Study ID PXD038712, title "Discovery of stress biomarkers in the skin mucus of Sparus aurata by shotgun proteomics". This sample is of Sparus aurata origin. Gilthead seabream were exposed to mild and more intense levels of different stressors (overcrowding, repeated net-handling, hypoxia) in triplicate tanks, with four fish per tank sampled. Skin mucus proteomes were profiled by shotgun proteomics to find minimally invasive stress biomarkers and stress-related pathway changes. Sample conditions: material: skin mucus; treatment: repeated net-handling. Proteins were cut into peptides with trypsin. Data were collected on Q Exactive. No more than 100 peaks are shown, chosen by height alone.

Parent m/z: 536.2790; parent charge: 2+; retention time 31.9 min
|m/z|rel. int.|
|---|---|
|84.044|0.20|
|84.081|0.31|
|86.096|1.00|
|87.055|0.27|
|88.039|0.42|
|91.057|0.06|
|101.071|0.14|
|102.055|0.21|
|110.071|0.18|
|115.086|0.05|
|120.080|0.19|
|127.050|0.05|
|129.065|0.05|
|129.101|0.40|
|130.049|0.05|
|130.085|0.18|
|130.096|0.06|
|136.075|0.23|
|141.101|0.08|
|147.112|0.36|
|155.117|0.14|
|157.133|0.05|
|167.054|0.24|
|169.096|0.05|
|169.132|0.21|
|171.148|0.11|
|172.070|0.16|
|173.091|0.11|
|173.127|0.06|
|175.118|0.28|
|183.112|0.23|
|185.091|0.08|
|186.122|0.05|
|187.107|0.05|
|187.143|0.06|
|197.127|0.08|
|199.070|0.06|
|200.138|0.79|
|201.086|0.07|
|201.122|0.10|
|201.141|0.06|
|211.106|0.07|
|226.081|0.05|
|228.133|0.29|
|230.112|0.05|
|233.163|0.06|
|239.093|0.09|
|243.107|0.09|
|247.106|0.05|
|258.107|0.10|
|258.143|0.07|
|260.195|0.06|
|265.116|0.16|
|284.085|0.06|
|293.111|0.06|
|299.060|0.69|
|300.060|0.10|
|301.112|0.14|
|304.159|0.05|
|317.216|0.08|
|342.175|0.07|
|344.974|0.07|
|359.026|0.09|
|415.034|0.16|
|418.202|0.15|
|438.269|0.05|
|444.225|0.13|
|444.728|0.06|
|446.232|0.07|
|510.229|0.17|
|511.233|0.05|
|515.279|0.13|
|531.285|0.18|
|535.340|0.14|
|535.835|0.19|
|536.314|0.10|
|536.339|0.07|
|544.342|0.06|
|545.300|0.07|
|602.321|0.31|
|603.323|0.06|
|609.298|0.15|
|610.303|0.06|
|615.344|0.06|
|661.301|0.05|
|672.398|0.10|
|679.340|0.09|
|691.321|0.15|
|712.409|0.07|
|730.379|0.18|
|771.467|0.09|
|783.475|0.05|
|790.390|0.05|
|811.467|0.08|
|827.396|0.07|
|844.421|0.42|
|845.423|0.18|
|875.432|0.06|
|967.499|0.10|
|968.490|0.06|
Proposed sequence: NLNQALNER - 0.99
Modifications: none | Elemental formula: C43H74N16O16 | Calculated monoisotopic mass: 1070.5469 Da | Precursor error: -3.2 ppm | Bonds covered: 7 of 8 | Residues whose order the peaks leave open: N1-L2
Assignments: {"86.096": "imm. L/I", "200.138": "a2", "844.421": "y7", "602.321": "y5", "228.133": "b2", "175.118": "y1", "87.055": "a1", "102.055": "imm. E", "84.044": "imm. E-18", "531.285": "y4", "730.379": "y6", "845.423": "y7 M+1", "418.202": "y3", "101.071": "imm. Q", "827.396": "y7-17", "211.106": "b2-17", "342.175": "b3", "603.323": "y5 M+1", "201.141": "a2 M+1", "304.159": "y2"}